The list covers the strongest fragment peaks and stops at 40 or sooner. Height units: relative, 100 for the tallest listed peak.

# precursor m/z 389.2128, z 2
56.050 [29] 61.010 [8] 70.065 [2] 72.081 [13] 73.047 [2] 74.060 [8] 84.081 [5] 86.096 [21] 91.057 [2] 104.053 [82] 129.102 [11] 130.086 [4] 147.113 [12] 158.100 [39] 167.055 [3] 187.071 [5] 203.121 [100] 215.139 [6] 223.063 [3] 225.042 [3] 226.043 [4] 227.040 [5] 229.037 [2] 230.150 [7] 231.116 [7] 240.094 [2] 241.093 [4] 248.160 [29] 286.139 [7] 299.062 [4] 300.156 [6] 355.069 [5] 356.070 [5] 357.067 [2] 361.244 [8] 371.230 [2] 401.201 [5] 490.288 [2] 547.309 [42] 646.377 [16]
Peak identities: 147.113: y1 +K | 248.160: y2 +T | 361.244: y3 +I | 490.288: y4 +E | 547.309: y5 +G | 646.377: y6 +V | 231.116: b2 +MV | 129.102: y1-H2O | 130.086: y1-NH3 | 230.150: y2-H2O | 203.121: a2 | 187.071: int(GE) | 215.139: int(IT) | 286.139: int(VGE) | 300.156: int(GEI) | 401.201: int(GEIT) | 72.081: immonium V | 74.060: immonium T | 84.081: immonium K-NH3 | 86.096: immonium L/I | 104.053: immonium M
Proposed sequence: MVGEITK (prob. 99%)
Mods: none
Calculated mass: 776.4102 Da
Mass error: +1.1 ppm
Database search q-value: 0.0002
Neutral mass: 776.411 Da

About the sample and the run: Apoplastic fluid or o-chlorophenol-extracted culture medium proteins (or gel pieces) reduced with TCEP, alkylated, Lys-C/trypsin digested, C18 desalted; flagellin digests extracted without trypsin. Nano-LC C18, Q Exactive DDA, HCD top10. Sample details: organism: Arabidopsis thaliana; strain: Columbia; material: native 2D gel piece of submerged culture medium; genotype: wild type; medium: B5 liquid medium with 1% sucrose; extract: in-gel Lys-C/trypsin digest. Protease for the digest: trypsin. Note that the data were acquired on Q Exactive with HCD fragmentation.